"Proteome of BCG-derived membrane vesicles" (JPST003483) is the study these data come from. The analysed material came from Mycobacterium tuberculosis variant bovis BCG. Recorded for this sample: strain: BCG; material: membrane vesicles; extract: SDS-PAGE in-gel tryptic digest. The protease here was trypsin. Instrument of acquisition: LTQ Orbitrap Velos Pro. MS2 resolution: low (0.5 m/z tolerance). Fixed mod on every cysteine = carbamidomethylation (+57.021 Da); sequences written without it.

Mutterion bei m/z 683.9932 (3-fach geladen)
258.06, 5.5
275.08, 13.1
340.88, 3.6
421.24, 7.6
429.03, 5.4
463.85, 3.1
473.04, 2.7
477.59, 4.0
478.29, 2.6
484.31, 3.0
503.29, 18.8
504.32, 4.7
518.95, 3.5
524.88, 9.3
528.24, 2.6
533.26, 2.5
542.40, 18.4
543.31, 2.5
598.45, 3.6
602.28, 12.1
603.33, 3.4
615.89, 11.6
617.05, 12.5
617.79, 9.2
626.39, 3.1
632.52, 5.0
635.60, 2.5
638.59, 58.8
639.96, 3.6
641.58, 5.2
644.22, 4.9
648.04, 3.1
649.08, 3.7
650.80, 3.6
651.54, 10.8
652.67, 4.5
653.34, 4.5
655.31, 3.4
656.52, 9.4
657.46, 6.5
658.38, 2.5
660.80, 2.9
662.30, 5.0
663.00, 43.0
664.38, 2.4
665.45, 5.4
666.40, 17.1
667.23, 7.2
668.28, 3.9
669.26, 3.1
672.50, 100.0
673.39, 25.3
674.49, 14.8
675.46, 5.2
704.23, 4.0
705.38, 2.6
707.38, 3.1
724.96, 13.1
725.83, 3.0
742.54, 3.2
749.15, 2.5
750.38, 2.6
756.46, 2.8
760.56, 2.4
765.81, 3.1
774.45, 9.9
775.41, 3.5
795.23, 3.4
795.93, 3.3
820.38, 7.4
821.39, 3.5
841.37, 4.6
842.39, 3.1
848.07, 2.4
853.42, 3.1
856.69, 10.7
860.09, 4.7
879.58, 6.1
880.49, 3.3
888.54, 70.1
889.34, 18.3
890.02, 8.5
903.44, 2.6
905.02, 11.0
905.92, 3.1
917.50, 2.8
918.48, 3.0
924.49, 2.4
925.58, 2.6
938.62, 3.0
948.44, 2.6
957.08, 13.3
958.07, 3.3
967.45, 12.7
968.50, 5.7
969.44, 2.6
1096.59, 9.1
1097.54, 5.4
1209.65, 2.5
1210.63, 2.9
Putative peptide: HHGEGGEHLEFM(+15.99)AVGTAVR (99%)
Formula: C87H132N28O28S; Mass error: +4.4 ppm; Explained intensity: 40%; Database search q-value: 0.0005; Protein match: Encapsulin nanocompartment protein Rv1762c (Rv1762c, O06797); Residues: 104-122; Species: Mycobacterium tuberculosis; Measured neutral mass: 2048.958 Da
Peak annotations: 275.08 = b2, 484.31 = y9^2, 503.29 = y5, 504.32 = y5+i, 542.40 = b10^2, 602.28 = y6, 603.33 = y6+i, 615.89 = b11^2, 638.59 = y18^3, 655.31 = y7-18, 673.39 = y7, 704.23 = b7, 724.96 = b13^2, 774.45 = b14^2, 820.38 = y8, 821.39 = y8+i, 841.37 = b8, 842.39 = b8+i, 888.54 = y17^2, 957.08 = y18^2, 967.45 = y9, 968.50 = y9+i, 1096.59 = y10, 1097.54 = y10+i, 1209.65 = y11